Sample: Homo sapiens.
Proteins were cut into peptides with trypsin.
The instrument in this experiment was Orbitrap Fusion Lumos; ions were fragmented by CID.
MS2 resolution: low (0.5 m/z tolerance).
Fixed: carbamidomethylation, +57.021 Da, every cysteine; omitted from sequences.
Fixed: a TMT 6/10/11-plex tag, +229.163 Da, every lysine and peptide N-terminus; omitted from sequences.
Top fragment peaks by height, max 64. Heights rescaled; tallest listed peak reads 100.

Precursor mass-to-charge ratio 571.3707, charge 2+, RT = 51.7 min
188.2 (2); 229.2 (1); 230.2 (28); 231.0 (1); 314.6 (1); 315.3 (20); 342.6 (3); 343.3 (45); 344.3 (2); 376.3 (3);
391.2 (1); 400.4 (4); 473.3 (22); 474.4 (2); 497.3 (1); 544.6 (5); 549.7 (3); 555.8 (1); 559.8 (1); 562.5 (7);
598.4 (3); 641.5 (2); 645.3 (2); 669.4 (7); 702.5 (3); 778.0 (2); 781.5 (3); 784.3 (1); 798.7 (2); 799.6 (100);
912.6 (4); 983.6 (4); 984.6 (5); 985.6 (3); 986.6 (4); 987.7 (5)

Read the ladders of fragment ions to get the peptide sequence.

Precursor neutral mass is 1140.727 Da (m/z 571.3707, charge state 2+).

Series: y; read from: C-terminus; start: water plus a proton (19.018):
y1 376.3: +357.3 = K(+229.16)
y2 473.3: +97.0 = P
y3 544.6: +71.3 = A
y4 645.3: +100.7 = T
y5 702.5: +57.2 = G
y6 799.6: +97.1 = P
Subtract the last y ion from the whole peptide (MH+): 342.1 = L/I with the terminal +229.16

For the b series, read from the N-terminus and start from a proton (1.007):
b1 343.3: +342.3 = L/I with the terminal +229.16
b ion 598.4: +255.1 = possibly R + V (order not shown)
b ion 669.4: +71.0 = A
From the last b ion to the whole peptide (MH+ - H2O): 454.3 = possibly K(+229.16) + P (order not shown)

The spectrum matches LPGTAPK, whose calculated mass is 1140.727 Da. Caveat: nothing in these steps tells L from I.

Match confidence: high
Identified fragments: y1 +K = 376.3; y2 +P = 473.3; y3 +A = 544.6; y4 +T = 645.3; y5 +G = 702.5; y6 +P = 799.6; y6++ = 400.4; b1 +L = 343.3; b4 +PGT = 598.4; b5 +A = 669.4; y6-H2O = 781.5; a1 = 315.3; precursor-H2O++ = 562.5; y2 isotope = 474.4